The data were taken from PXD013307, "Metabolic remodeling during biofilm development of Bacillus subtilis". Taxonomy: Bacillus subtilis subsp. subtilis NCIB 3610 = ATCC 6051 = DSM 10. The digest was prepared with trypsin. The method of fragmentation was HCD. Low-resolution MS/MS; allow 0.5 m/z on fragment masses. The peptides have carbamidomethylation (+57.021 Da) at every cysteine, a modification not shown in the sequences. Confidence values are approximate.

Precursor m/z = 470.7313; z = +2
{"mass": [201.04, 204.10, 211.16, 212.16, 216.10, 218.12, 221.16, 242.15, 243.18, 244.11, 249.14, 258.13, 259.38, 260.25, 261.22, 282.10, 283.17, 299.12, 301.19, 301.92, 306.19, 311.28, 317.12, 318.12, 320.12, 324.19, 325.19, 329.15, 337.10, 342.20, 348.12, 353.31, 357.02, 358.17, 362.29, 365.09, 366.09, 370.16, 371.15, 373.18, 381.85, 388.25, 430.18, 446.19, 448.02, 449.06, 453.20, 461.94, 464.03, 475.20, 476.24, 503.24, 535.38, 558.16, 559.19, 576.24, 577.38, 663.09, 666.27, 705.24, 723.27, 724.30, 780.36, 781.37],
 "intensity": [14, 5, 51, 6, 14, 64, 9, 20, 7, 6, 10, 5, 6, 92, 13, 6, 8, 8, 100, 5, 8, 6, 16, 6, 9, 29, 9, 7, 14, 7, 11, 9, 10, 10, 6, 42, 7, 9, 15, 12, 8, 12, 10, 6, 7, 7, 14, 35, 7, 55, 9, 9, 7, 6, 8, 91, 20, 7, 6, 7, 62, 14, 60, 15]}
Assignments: 218.12 [b(2)], 242.15 [y(2)-H2O], 260.25 [y(2)], 337.10 [a(3)], 362.29 [y(6)²⁺], 365.09 [b(3)], 366.09 [b(3) iso1], 370.16 [y(3)-H2O], 371.15 [y(3)-NH3], 388.25 [y(3)], 448.02 [b(4)-H2O], 461.94 [precursor-H2O²⁺], 475.20 [y(4)], 476.24 [y(4) iso1], 559.19 [y(5)-NH3], 576.24 [y(5)], 577.38 [y(5) iso1], 723.27 [y(6)], 724.30 [y(6) iso1], 780.36 [y(7)], 781.37 [y(7) iso1]
Potential peptides:
#1 CGFTSQLK 99%
Formula: C40H65N11O13S; Theoretical neutral mass: 939.4484 Da; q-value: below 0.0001; Protein match: Glutathione peroxidase homolog BsaA (bsaA, P52035); Neutral mass: 939.448 Da; Order not fixed by the main ion series: L7-K8